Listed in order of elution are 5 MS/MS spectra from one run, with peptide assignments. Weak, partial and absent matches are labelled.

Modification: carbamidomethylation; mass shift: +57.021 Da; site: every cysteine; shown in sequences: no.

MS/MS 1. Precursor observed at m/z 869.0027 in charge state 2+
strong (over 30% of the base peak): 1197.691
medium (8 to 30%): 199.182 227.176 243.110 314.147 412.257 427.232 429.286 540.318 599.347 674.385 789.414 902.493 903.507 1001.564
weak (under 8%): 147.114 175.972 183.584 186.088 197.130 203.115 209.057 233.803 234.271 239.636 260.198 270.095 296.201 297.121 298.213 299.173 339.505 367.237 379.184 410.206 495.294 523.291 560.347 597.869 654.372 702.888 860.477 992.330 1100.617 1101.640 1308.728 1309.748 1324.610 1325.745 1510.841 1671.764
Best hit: IIANQPVVIDNGSGVIK, 0.99
Matched intensity: 82% | Order not shown by the fragments: P6-V7, G12-V15
Explained peaks:
y1 147.114
y2 260.198
y6 560.347
y7 674.385
y8 789.414
y9 902.493
y10 1001.564
y12 1197.691
y12^2+ 599.347
y13 1325.745
y15 1510.841
b2 227.176
b3 298.213
b4 412.257
b5 540.318
y13-NH3 1308.728
y13-H2O^2+ 654.372
b5-NH3 523.291
a2 199.182
internal AN 186.088
internal PV 197.130
internal NQ 243.110
internal PVV 296.201
internal IAN 299.173
internal ANQ 314.147
internal IANQ 427.232

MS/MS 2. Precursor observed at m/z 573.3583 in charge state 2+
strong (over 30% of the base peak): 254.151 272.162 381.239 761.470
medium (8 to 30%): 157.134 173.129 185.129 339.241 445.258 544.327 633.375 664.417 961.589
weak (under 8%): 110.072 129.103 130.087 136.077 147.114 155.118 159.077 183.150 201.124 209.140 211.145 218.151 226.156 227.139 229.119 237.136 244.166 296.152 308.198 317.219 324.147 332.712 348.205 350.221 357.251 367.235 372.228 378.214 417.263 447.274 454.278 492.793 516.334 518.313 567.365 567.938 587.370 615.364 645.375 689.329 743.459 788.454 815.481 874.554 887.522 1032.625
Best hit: LASLPPLHVAK, 0.99
Matched intensity: 83% | Order not shown by the fragments: none
Explained peaks:
y1 147.114
y2 218.151
y3 317.219
y4 454.278
y5 567.365
y6 664.417
y6^2+ 332.712
y7 761.470
y7^2+ 381.239
y8 874.554
y9 961.589
y10 1032.625
b2 185.129
b3 272.162
y1-H2O 129.103
y1-NH3 130.087
y2-NH3 201.124
b3-H2O 254.151
b4-H2O 367.235
a2 157.134
a3 244.166
internal AS 159.077
internal LP-CO 183.150
internal HV-CO 209.140
internal LP 211.145
internal HV 237.136
internal LPP 308.198
internal PLH 348.205
internal LHV 350.221
internal PPLH 445.258
internal PLHV 447.274
internal PLHVA 518.313
internal PPLHV 544.327
internal PPLHVA 615.364
imm(H) 110.072

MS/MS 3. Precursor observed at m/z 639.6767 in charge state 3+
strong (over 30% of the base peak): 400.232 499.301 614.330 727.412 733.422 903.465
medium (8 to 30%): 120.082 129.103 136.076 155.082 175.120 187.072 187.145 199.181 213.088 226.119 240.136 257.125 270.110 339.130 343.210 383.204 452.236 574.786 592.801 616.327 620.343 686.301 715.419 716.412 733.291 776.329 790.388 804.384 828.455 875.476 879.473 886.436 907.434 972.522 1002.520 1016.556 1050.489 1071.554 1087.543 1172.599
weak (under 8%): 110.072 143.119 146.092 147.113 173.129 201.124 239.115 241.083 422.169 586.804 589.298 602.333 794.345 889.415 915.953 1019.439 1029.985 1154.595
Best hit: KVQYTLPDGSTLDVGPAR, 0.99
Matched intensity: 58% | Order not shown by the fragments: K1-T5, G9-S10, P16-A17
Explained peaks:
y1 175.120
y3 343.210
y4 400.232
y5 499.301
y6 614.330
y7 727.412
y8 828.455
y10 972.522
y11 1087.543
y12^2+ 592.801
b5 620.343
b6 733.422
y4-NH3 383.204
b5-H2O 602.333
b6-H2O 715.419
b10-H2O 1071.554
b11-H2O 1172.599
b11-H2O^2+ 586.804
internal GP 155.082
internal PD 213.088
internal GPA 226.119
internal PDG 270.110
imm(Y) 136.076

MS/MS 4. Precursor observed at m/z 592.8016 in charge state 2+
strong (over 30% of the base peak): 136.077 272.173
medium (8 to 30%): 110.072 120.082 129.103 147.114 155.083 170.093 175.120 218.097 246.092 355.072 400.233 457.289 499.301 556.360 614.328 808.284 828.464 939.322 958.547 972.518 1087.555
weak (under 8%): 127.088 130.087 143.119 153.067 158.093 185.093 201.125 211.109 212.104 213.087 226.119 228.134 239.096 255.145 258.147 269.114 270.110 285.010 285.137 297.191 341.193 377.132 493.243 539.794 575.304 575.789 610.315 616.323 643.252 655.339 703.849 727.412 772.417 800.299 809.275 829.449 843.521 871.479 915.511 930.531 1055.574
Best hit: PDGSTLDVGPAR, 0.98
Matched intensity: 22% | Order not shown by the fragments: G9-A11
Explained peaks:
y1 175.120
y4 400.233
y5 499.301
y6 614.328
y7 727.412
y8 828.464
y10 972.518
y11 1087.555
b2 213.087
b3 270.110
y1-NH3 158.093
a2 185.093
internal GPA 226.119

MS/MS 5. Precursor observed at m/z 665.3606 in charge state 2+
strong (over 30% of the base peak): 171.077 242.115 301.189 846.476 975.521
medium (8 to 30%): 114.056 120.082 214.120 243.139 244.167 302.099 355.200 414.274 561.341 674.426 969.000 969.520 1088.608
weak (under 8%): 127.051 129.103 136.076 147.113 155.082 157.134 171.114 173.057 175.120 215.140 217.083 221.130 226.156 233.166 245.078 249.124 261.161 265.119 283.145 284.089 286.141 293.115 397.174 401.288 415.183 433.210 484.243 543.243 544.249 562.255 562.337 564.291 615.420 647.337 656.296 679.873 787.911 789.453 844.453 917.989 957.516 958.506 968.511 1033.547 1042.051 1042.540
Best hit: (ac)-AGALEGDIFIGPK, 0.50; (ac)-AGALEGDLFIGPK, 0.50
I/L variants: identical fragment masses.
Explained peaks for the first candidate:
y1 147.113
y2 244.167
y3 301.189
y4 414.274
y5 561.341
y6 674.426
y7 789.453
y8 846.476
y9 975.521
y10 1088.608
b1 114.056
b2 171.077
b3 242.115
b4 355.200
b5 484.243
b7 656.296
y1-H2O 129.103
y2-H2O 226.156
y9-H2O 957.516
a3 214.120
internal GP 155.082
internal IG 171.114
internal GD 173.057
internal IF-CO 233.166
internal IF 261.161
internal EGD-H2O 284.089
internal GDI 286.141
internal EGD 302.099
internal LEGD 415.183
internal GDIF 433.210
imm(F) 120.082

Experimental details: The biological material was derived from Homo sapiens. MS2 fragmentation method: HCD.